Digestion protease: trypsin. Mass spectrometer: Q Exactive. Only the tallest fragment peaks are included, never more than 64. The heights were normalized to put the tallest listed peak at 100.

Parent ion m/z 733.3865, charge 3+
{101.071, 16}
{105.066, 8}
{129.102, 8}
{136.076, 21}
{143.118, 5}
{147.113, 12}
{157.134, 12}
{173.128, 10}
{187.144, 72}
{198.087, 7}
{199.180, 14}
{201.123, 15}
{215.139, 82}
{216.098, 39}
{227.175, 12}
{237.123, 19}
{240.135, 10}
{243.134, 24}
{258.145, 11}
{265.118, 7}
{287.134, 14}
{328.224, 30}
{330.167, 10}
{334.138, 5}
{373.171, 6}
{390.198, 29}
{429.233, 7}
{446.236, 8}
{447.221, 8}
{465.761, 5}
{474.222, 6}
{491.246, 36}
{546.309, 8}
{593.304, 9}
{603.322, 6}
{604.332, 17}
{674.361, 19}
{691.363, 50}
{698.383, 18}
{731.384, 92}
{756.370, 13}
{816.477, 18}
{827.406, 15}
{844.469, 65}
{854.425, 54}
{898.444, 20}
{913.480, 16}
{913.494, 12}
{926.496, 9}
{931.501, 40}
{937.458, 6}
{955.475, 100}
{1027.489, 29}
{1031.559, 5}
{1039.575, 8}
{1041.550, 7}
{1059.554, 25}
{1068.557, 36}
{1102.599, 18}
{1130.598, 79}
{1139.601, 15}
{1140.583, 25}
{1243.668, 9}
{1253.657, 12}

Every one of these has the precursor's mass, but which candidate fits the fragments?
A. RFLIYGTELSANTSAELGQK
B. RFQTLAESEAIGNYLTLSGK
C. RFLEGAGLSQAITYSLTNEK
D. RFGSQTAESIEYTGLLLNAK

Candidate C. Looking at matched b and y ions, we get 1 for A, 1 for B, 17 for C and 1 for D.

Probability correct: 99%
Annotated peaks: y8 at 955.475, b7 at 731.384, internal-IT at 215.139, b11 at 1130.598, internal-IT-CO at 187.144, b8 at 844.469, y7 at 854.425, y6 at 691.363, b9 at 931.501, internal-SQ at 216.098, y4 at 491.246, y9 at 1068.557, y3 at 390.198, b10 at 1059.554, internal-LE at 243.134, imm Y at 136.076, b6 at 674.361, y4-H2O^2+ at 237.123, a8 at 816.477, a11 at 1102.599, y5 at 604.332, imm Q at 101.071, internal-LS at 201.123, y10 at 1139.601, internal-SQA at 287.134, b9-H2O at 913.494, y1 at 147.113, y2-H2O at 258.145, internal-LS-CO at 173.128, b4 at 546.309, internal-FLEG at 447.221, y1-H2O at 129.102, b10-H2O at 1041.550, internal-SQ-H2O at 198.087, internal-TY at 265.118, y3-NH3 at 373.171, y4-NH3 at 474.222, y8-H2O at 937.458, b5 at 603.322, a10 at 1031.559